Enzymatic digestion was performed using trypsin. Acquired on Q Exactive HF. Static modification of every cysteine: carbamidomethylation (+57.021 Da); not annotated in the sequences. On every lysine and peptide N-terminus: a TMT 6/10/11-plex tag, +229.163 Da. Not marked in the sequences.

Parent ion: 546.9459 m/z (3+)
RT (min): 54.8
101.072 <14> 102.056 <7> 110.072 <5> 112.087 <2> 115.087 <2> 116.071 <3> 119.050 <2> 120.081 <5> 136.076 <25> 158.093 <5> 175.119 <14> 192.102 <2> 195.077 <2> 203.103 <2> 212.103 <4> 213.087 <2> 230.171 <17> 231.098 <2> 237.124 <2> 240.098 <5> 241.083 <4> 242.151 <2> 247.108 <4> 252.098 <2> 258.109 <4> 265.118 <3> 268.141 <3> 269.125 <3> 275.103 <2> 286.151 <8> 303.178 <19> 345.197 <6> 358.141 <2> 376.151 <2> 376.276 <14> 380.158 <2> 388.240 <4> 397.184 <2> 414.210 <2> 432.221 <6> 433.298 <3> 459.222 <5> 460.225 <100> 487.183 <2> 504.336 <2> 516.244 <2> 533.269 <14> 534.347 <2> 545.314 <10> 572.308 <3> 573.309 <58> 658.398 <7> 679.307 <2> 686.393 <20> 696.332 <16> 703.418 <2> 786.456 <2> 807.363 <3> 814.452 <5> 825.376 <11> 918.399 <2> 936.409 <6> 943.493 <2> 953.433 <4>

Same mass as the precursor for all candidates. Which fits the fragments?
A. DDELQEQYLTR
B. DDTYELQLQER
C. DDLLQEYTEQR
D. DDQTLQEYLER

C; DDLLQEYTEQR.

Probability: 0.99
Assigned peaks: 101.072 imm. Q, 102.056 imm. E, 112.087 imm. R-NH3, 136.076 imm. Y, 158.093 y1-NH3, 175.119 y1, 203.103 int(TE-CO), 213.087 int(TE-H2O), 230.171 cleaved tag, 231.098 int(TE), 237.124 int(YT-CO), 240.098 int(QE-H2O), 242.151 int(LQ), 247.108 int(YT-H2O), 258.109 int(QE), 265.118 int(YT), 286.151 y2-NH3, 303.178 y2, 345.197 b1, 414.210 y3-H2O, 432.221 y3, 460.225 b2, 516.244 y4-NH3, 533.269 y4, 545.314 a3, 573.309 b3, 658.398 a4, 679.307 y5-NH3, 686.393 b4, 696.332 y5, 786.456 a5, 807.363 y6-H2O, 814.452 b5, 825.376 y6, 936.409 y7-NH3, 943.493 b6, 953.433 y7